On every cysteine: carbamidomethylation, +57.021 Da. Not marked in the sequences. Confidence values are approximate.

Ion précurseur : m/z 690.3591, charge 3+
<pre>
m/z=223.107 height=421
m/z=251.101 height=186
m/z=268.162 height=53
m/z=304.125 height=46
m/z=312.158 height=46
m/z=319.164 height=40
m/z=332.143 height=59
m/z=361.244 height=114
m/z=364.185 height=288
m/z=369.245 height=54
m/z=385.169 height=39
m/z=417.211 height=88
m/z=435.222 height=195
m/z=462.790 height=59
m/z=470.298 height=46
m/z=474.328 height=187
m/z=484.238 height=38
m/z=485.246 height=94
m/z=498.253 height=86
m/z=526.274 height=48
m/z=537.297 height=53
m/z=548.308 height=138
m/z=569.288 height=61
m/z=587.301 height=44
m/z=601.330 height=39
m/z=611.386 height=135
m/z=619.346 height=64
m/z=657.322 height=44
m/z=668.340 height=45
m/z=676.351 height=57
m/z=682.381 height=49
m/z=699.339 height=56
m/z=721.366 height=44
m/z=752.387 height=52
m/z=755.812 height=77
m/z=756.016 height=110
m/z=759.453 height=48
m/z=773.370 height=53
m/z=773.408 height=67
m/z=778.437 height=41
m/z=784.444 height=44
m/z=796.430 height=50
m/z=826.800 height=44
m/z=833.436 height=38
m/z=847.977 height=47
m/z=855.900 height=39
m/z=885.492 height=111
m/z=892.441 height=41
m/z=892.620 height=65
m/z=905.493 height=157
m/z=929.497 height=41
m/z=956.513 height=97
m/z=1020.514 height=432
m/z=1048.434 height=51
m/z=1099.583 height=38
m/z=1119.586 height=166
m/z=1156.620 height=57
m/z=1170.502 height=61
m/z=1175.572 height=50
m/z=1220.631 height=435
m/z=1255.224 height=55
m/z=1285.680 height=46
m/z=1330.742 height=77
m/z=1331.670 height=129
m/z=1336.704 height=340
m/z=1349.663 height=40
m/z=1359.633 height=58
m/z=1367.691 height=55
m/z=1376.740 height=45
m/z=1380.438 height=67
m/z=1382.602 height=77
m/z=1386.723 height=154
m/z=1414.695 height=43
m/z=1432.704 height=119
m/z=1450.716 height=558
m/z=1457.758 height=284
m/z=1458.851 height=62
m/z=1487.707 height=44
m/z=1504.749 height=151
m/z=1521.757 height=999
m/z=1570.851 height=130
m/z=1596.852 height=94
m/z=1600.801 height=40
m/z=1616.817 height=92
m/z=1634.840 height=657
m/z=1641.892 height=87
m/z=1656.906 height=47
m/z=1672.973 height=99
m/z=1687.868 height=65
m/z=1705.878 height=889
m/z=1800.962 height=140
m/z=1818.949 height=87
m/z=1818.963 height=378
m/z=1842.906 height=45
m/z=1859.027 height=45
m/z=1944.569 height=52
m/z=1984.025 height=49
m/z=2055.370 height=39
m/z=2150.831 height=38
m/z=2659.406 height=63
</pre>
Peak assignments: a2 223.107, b2 251.101, internal TET 332.143, y3 361.244, b3 364.185, internal LALA 369.245, b4-H2O 417.211, b4 435.222, y4 474.328, b5 548.308, b6-H2O 601.330, y5 611.386, b6 619.346, y7 905.493, y8-CH4SO 956.513, y8 1020.514, y9 1119.586, y10 1220.631, y11-CH4SO 1285.680, y11-H2O 1331.670, y11 1349.663, y12-CH4SO 1386.723, y12-H2O 1432.704, y12 1450.716, y13-CH4SO 1457.758, y13 1521.757, y14-CH4SO 1570.851, y14-H2O 1616.817, y14 1634.840, y15-H2O 1687.868, y15 1705.878, y16-H2O 1800.962, y16 1818.963
Top candidate: SYLALATETVDM(+15.99)FHLLTK
Probability: 0.99
PTMs: oxidation on M12
Elemental formula: C94H149N21O29S
Theoretical neutral mass: 2068.0551 Da
Matched intensity: 66%
Bonds covered: 13 of 17
Measured neutral mass: 2068.055 Da

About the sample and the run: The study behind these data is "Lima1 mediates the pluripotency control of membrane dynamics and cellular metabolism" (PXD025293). Sampled organism(s): Mus musculus. Experimental condition: treatment: proximity-dependent biotinylation of Lima1 interactors; extract: anti-biotin antibody enrichment of biotinylated peptides. Proteins were cut into peptides with trypsin. Note that the instrument was timsTOF Pro. The peak lists were processed by MaxQuant, which moves fragments of known charge to their 1+ m/z.